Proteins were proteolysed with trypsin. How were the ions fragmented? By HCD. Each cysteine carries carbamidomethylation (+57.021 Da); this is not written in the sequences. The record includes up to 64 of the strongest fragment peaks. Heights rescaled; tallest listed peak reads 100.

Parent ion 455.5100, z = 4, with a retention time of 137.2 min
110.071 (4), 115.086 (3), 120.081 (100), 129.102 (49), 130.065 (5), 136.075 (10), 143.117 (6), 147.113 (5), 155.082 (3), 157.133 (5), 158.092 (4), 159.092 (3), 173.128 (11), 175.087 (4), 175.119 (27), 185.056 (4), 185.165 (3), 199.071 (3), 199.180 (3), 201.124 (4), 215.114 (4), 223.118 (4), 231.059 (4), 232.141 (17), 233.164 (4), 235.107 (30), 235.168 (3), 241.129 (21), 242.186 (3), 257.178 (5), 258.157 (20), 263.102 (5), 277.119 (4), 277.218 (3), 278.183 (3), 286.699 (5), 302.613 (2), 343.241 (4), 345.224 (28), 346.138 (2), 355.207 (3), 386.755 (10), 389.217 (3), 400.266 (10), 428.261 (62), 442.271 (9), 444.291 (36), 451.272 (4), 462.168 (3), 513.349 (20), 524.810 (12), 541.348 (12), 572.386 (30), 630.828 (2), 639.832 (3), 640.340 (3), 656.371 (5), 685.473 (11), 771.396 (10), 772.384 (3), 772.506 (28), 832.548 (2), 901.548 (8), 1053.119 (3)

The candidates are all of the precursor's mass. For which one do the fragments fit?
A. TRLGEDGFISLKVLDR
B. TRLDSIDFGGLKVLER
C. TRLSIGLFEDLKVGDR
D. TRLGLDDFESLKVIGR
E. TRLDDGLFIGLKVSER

Best fit: D
The b and y ion matches total 3 for A, 2 for B, 2 for C, 19 for D and 6 for E.

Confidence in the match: 90%
Annotation: {"immonium F": 120.08, "y(1)-NH3+": 158.09, "internal-SL-CO": 173.13, "y(1)+": 175.12, "internal-SL": 201.12, "y(2)-NH3+": 215.11, "internal-DD": 231.06, "y(2)+": 232.14, "internal-DF-CO": 235.11, "b(2)-NH3+": 241.13, "internal-LK": 242.19, "b(2)+": 258.16, "internal-DF": 263.10, "internal-FE": 277.12, "y(5)-NH3++": 278.18, "y(5)++": 286.70, "y(6)++": 343.24, "y(3)+": 345.22, "y(7)++": 386.76, "a(4)+": 400.27, "b(4)+": 428.26, "y(8)-H2O++": 442.27, "y(4)+": 444.29, "y(8)++": 451.27, "a(5)+": 513.35, "y(9)++": 524.81, "b(5)+": 541.35, "y(5)+": 572.39, "y(11)-H2O++": 630.83, "y(11)++": 639.83, "y(11)++ 13C": 640.34, "b(6)+": 656.37, "y(6)+": 685.47, "b(7)+": 771.40, "y(7)+": 772.51, "y(8)+": 901.55}